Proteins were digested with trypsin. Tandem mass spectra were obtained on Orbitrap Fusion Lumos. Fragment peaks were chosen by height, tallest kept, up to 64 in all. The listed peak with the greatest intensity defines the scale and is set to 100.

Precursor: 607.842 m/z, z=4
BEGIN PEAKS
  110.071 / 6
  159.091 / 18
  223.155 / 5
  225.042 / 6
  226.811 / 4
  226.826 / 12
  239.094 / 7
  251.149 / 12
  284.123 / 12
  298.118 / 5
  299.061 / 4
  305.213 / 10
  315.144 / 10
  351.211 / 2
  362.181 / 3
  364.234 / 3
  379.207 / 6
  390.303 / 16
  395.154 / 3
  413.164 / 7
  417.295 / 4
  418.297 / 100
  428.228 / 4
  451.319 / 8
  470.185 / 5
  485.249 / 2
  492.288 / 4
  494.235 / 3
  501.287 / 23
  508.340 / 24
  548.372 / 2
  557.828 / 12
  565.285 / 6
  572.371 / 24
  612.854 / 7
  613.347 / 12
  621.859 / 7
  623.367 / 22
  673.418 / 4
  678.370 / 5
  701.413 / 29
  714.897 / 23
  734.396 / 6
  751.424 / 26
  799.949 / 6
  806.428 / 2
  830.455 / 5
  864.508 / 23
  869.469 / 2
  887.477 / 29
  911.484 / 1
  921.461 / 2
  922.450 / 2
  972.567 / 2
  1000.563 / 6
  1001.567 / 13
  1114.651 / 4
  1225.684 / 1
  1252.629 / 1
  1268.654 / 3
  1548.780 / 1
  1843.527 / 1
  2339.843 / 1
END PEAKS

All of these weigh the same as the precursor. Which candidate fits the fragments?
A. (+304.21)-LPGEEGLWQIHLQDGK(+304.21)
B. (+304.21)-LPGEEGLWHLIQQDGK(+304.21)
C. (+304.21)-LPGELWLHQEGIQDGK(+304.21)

Option A, (+304.21)-LPGEEGLWQIHLQDGK(+304.21).

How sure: near certain, 99%
Fragment assignments: 110.07 imm. H, 159.09 imm. W, 223.16 internal-IH-CO, 251.15 internal-IH, 284.12 internal-PGE, 305.21 tag ion, 315.14 internal-WQ, 364.23 internal-IHL, 379.21 internal-QIH, 390.30 a1, 413.16 internal-PGEE, 418.30 b1, 428.23 internal-LWQ, 451.32 y1, 470.19 internal-PGEEG, 485.25 internal-GLWQ, 492.29 internal-QIHL, 494.24 internal-HLQD, 501.29 y6++, 508.34 y2, 557.83 y7++, 565.29 internal-WQIH, 572.37 b3, 612.85 y8-H2O++, 613.35 y8-NH3++, 621.86 y8++, 623.37 y3, 673.42 a4, 701.41 b4, 714.90 y9++, 734.40 y4-NH3, 751.42 y4, 799.95 y11++, 830.46 b5, 864.51 y5, 869.47 b6-H2O, 887.48 b6, 972.57 a7, 1000.56 b7, 1001.57 y6, 1114.65 y7, 1225.68 y8-NH3